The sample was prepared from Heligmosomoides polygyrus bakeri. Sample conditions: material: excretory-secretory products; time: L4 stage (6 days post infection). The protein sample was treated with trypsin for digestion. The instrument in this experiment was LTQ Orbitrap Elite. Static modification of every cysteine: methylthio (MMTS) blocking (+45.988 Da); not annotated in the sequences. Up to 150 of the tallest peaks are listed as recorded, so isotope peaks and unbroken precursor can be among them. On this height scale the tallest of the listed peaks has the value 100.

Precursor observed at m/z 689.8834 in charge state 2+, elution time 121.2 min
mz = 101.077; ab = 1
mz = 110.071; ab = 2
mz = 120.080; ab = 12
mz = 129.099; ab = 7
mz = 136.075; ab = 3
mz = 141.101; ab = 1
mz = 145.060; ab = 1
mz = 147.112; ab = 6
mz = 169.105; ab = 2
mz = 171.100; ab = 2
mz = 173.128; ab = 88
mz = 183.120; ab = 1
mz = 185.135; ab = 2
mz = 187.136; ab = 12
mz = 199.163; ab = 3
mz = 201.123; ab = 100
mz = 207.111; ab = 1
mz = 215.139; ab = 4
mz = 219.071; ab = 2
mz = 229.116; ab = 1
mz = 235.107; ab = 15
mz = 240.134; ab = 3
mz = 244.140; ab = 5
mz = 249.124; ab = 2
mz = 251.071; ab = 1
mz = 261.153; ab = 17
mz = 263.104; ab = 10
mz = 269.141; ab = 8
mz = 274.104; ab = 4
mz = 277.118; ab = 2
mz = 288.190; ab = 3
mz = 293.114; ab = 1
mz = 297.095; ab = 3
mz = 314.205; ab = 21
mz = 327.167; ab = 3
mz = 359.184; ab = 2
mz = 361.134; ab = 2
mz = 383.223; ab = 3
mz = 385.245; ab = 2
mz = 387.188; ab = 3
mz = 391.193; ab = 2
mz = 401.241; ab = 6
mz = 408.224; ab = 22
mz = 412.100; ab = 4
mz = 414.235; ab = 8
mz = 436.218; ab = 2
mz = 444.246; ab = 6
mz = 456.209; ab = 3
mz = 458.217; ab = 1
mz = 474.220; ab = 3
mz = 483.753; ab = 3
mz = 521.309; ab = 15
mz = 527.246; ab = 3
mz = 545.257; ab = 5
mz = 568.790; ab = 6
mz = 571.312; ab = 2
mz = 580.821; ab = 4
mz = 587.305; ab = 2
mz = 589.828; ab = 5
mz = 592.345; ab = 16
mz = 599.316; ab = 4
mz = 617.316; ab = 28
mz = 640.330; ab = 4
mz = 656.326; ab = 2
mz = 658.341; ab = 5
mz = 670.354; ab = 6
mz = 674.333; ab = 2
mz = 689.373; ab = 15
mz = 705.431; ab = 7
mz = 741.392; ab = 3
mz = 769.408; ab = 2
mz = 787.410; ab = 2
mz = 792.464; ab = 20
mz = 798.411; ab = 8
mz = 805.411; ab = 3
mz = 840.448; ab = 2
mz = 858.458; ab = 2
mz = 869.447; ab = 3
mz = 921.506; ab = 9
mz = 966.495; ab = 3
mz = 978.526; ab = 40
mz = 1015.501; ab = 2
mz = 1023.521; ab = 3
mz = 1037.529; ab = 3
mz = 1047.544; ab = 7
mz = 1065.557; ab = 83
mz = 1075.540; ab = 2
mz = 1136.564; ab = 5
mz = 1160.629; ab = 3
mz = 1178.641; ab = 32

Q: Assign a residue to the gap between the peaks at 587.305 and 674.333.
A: Subtraction gives 87.028, which matches the residue mass of serine (S) (87.032).

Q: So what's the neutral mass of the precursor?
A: 1377.752 Da = 2 × (m/z − 1.00728).

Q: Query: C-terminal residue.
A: Residue: lysine (K).

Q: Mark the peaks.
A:
  147.112 y1 +K
  261.153 y2 +N
  408.224 y3 +F
  521.309 y4 +L
  592.345 y5 +A
  705.431 y6 +L
  792.464 y7 +S
  921.506 y8 +E
  978.526 y9 +G
  1065.557 y10 +S
  1178.641 y11 +L
  589.828 y11^2+
  201.123 b2 +SL
  314.205 b3 +L
  401.241 b4 +S
  587.305 b6 +GE
  674.333 b7 +S
  787.410 b8 +L
  858.458 b9 +A
  391.193 y3-17
  1047.544 y10-18
  1160.629 y11-18
  580.821 y11-18^2+
  383.223 b4-18
  656.326 b7-18
  769.408 b8-18
  840.448 b9-18
  173.128 a2
  145.060 int. SG
  274.104 int. SGE
  361.134 int. SGES
  385.245 int. SLAL
  387.188 int. LSGE
  120.080 immonium F

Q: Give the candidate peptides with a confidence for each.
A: SLLSGESLALFNK
Confidence: secure, 99%

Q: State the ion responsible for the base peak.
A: You are looking at b2 at m/z 201.123, which corresponds to the first 2 residues (SL), charge 1+.

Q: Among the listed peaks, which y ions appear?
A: y1, y2, y3, y4, y5, y6, y7, y8, y9, y10 and y11.